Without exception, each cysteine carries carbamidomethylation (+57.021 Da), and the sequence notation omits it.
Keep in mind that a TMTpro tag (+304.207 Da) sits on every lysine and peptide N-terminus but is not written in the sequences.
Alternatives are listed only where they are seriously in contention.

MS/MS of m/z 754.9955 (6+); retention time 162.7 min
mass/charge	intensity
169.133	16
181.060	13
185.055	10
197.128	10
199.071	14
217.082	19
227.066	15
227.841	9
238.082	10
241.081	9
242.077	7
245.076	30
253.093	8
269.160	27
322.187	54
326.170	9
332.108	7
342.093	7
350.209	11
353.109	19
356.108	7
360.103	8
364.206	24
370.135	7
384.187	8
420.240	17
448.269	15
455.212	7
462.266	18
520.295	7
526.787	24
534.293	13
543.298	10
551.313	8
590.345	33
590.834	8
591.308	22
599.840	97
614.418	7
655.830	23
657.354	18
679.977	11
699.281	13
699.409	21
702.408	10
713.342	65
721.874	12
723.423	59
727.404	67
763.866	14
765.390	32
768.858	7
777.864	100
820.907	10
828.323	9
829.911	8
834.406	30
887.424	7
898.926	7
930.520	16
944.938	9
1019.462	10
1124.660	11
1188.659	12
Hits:
1. DLGHPVEEEDELES[+79.9663]GDQEDEDDESEDPGKDLDHI (0.99)
PTMs: phosphorylation on S14
Calculated mass: 4523.9270 Da
Precursor mass error: +0.5 ppm
Matched intensity: 74%
Backbone bonds with an ion: 21 of 33
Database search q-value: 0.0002
Protein match: General vesicular transport factor p115 (USO1, O60763)
Residues: 929-962
Taxon: Homo sapiens
Observed mass: 4523.929 Da
Annotation:
m/z 777.864: b11^2+
m/z 599.840: y8^2+
m/z 727.404: b4
m/z 713.342: b10^2+
m/z 590.345: b3
m/z 765.390: y11^2+
m/z 834.406: b12^2+
m/z 245.076: int ED
m/z 269.160: y2
m/z 526.787: b7^2+
m/z 364.206: b4^2+
m/z 655.830: b9^2+
m/z 591.308: b8^2+
m/z 699.409: a4
m/z 217.082: int ES
m/z 462.266: b6^2+
m/z 657.354: y9^2+
m/z 420.240: b1
m/z 169.133: int PV-CO
m/z 930.520: int PGKDLD
m/z 227.066: int ED-H2O
m/z 199.071: int ES-H2O
m/z 699.281: int PVEEED
m/z 721.874: y10^2+
m/z 702.408: int DPGK
m/z 820.907: y12-H2O^2+
m/z 197.128: int PV
m/z 1019.462: b16-H3PO4^2+
m/z 944.938: y14^2+
m/z 326.170: int PVE
m/z 829.911: y12^2+
m/z 384.187: y3
m/z 590.834: y8-H2O^2+
m/z 360.103: int DED
m/z 253.093: int DH
m/z 551.313: y7^2+
m/z 887.424: y13^2+
m/z 342.093: int DED-H2O
m/z 898.926: b13^2+
m/z 768.858: b11-H2O^2+
m/z 455.212: int PVEE
m/z 332.108: int DES

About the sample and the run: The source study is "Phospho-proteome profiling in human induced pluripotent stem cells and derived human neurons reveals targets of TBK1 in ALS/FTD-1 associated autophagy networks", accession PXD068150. The biological source of the sample is Homo sapiens. Experimental condition: method: TMTpro 18-plex, Orbitrap HCD MS2. The digesting enzyme was trypsin. Fragmentation used: HCD.